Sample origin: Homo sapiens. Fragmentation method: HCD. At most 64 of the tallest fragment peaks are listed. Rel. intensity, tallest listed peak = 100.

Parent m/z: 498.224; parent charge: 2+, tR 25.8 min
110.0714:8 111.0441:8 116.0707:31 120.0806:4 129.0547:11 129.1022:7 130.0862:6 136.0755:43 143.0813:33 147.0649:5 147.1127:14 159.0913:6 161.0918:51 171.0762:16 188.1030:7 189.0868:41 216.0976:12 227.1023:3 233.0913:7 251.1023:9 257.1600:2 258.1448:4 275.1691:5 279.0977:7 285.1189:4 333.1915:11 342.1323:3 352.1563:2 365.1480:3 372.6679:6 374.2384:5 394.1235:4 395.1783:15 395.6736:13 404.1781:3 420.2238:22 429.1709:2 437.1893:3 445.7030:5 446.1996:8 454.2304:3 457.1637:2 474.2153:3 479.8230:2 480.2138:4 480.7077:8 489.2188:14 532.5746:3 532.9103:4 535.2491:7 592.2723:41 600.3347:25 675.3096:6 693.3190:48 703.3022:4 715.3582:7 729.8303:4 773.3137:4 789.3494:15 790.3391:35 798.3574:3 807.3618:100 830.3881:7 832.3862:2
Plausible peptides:
* STNTGDSWK, 99%
Modified residues: none | Chemical formula: C41H62N12O17 | Calculated mass: 994.4356 Da | Matched intensity: 63% | Protein: Pleckstrin homology domain-containing family G member 5 (PLEKHG5, O94827) | Protein's organism: Homo sapiens
Fragment annotation: y1-H2O 129.1022, y1-NH3 130.0862, y1 147.1127, imm W 159.0913, a2 161.0918, b2-H2O 171.0762, internal TN-CO 188.1030, b2 189.0868, internal TN 216.0976, b3-H2O 285.1189, y2 333.1915, y7-H2O++ 395.1783, y7-NH3++ 395.6736, b4 404.1781, y3 420.2238, y8-H2O++ 445.7030, y8-NH3++ 446.1996, precursor-H2O++ 489.2188, y4 535.2491, y5 592.2723, y6-H2O 675.3096, y6 693.3190, y7-H2O 789.3494, y7-NH3 790.3391, y7 807.3618